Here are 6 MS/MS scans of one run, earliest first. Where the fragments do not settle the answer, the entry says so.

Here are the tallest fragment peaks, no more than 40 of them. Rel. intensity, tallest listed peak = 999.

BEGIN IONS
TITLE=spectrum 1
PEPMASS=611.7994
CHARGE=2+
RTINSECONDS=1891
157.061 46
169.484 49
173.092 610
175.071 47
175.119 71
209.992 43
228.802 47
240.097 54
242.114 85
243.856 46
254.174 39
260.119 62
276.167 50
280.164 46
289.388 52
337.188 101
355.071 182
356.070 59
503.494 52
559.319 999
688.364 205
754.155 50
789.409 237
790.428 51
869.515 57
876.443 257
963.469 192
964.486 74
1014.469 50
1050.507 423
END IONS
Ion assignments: y_2 +SR(me) 276.17, y_5 +PSV 559.32, y_6 +E 688.36, y_7 +T 789.41, y_8 +S 876.44, y_9 +S 963.47, y_10 +S 1050.51, b_2 +TA 173.09, b_3-H2O 242.11, int. SS-H2O 157.06, int. SS 175.07
Interpretation: TASSSTEPSVSR(me) (0.70)
Precursor neutral mass: 1221.584 Da

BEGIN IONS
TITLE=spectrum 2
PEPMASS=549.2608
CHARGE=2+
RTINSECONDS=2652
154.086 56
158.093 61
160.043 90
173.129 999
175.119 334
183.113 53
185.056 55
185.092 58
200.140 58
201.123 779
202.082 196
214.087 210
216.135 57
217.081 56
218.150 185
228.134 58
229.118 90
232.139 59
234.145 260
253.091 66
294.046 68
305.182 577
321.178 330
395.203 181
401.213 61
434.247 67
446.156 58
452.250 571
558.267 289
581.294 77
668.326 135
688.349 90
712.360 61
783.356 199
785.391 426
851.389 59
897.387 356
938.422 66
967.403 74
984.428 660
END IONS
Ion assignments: y_2 +AK 218.15, y_3 +S 305.18, y_4 +F 452.25, y_5 +E 581.29, y_6 +S 668.33, y_7 +S(fo) 783.36, y_8 +N 897.39, y_9 +S 984.43, b_2 +IS 201.12, y_2-H2O 200.14, y_9-NH3 967.40, b_2-H2O 183.11, a_2 173.13, int. SN 202.08, int. SE 217.08
Interpretation: ISNS(fo)SEFSAK (0.90)
Mods: formylation on S4
Precursor mass error: +3.1 ppm
Precursor neutral mass: 1096.507 Da

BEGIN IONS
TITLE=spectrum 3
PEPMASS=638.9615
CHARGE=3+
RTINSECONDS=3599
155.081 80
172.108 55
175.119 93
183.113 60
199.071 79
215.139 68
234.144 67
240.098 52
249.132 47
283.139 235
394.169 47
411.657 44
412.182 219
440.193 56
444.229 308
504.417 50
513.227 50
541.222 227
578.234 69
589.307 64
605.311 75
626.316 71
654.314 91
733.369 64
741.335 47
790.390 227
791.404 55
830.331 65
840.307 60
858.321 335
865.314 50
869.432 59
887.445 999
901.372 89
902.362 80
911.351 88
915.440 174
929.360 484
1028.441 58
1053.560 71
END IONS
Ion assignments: y_2 +SK 234.14, y_5 +EEL 605.31, y_6 +Q 733.37, y_7 +G 790.39, y_8 +P 887.45, y_8^2 444.23, b_5 440.19, b_9 858.32, b_10 +A 929.36, b_11 +V 1028.44, y_8-H2O 869.43, b_9-H2O 840.31, b_10-H2O 911.35, a_9 830.33, int. PG 155.08, int. PGQ 283.14, int. PGQE 412.18, int. PGQEE 541.22
Interpretation: GSHGTSS(fo)SEAVPGQEELSK (0.10); or GSHGTSSS(fo)EAVPGQEELSK (0.10); or GSHGTS(fo)SSEAVPGQEELSK (0.10)
The peaks do not settle the modification site.
Precursor neutral mass: 1913.863 Da

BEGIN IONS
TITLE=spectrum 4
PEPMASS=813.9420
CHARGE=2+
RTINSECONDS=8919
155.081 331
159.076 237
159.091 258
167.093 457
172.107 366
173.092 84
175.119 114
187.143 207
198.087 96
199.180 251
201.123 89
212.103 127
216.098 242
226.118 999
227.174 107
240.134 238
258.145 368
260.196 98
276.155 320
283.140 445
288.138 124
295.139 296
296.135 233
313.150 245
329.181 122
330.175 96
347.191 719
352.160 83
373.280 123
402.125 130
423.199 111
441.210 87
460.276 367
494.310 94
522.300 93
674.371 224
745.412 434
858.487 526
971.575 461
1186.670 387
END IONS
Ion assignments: y_2 +EK 276.16, y_3 +A 347.19, y_4 +I 460.28, y_6 +S(fo)V 674.37, y_7 +A 745.41, y_8 +L 858.49, y_9 +L 971.58, y_11 +SQ 1186.67, b_2 +SA 159.08, b_3 +G 216.10, b_4 +P 313.15, b_5 +Q 441.21, y_2-H2O 258.15, y_3-H2O 329.18, b_3-H2O 198.09, b_4-H2O 295.14, b_5-H2O 423.20, int. GP 155.08, int. LL-CO 199.18, int. PQ 226.12, int. LL 227.17, int. GPQ 283.14
Interpretation: SAGPQSQLLAS(fo)VIAEK (0.90)
Mods: formylation on S11
Precursor mass error: +4.3 ppm
Precursor neutral mass: 1625.869 Da

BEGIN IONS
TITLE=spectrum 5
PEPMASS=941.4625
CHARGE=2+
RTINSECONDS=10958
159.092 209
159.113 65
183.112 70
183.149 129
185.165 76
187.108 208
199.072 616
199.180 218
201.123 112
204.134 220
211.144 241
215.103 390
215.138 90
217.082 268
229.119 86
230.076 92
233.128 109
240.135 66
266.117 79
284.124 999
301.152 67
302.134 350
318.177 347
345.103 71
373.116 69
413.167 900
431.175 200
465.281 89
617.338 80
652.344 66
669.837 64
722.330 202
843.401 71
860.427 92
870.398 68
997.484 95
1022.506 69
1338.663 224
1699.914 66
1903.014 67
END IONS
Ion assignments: y_2 +GK 204.13, y_3 +N 318.18, y_5 +WL 617.34, y_7 +QD 860.43, y_8 +H 997.48, y_11 +PIM 1338.66, y_11^2 669.84, b_2 +(fo)-SV 215.10, b_3 +S 302.13, b_4 +E 431.18, b_9 1022.51, y_3-NH3 301.15, y_7-NH3 843.40, b_3-H2O 284.12, b_4-H2O 413.17, a_2 187.11, int. LP-CO 183.15, int. SE-H2O 199.07, int. LP 211.14, int. SE 217.08, int. PIMHQD 722.33, imm(W) 159.09
Interpretation: (fo)-SVSELPIMHQDWLNGK (0.80); or S(fo)VSELPIMHQDWLNGK (0.05)
The peaks do not settle the modification site.
Precursor neutral mass: 1880.910 Da

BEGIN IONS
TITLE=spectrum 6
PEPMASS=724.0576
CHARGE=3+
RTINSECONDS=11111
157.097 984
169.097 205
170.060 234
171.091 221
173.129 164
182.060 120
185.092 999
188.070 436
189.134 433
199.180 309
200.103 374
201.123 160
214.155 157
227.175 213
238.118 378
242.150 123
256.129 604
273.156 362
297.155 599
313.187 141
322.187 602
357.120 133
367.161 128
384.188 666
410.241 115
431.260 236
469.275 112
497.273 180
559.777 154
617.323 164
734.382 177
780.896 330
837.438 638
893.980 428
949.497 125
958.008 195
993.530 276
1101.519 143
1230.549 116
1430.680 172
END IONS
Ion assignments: y_1 +R(me) 189.13, y_3 +LE 431.26, y_5 +GE 617.32, y_9^2 559.78, y_13^2 780.90, y_14^2 +L 837.44, y_15^2 +I 893.98, y_16^2 +Q 958.01, y_17^2 +A 993.53, b_2 +SP 185.09, b_3 +A 256.13, b_4 +Q 384.19, b_5 +I 497.27, y_9-NH3 1101.52, y_10-NH3 1230.55, y_12-NH3 1430.68, y_16-NH3^2 949.50, b_3-H2O 238.12, b_4-NH3 367.16, a_2 157.10, a_5 469.28, int. PA 169.10, int. IS-CO 173.13, int. IL-CO 199.18, int. AQ 200.10, int. IS 201.12, int. QI-CO 214.16, int. IL 227.18, int. QI 242.15, int. PAQ 297.16, int. AQI 313.19, int. PAQI 410.24
Interpretation: SPAQILISLESEERGELER(me) (0.85)
Mods: methylation on R19
Precursor mass error: +10.7 ppm
Precursor neutral mass: 2169.151 Da

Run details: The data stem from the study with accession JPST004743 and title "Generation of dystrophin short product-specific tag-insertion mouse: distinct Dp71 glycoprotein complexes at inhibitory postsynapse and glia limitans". The sample under study is from Mus musculus. The study built a mouse with a hemagglutinin (HA) tag inserted specifically into the short dystrophin product Dp71, to follow native Dp71 expression in the brain. Anti-HA pull-downs were used to find Dp71 binding partners in synaptic and glial complexes. The one run deposited comes from the tag-insertion (transgenic) mouse. Cleaved with trypsin. Instrument = Q Exactive; fragmentation = HCD.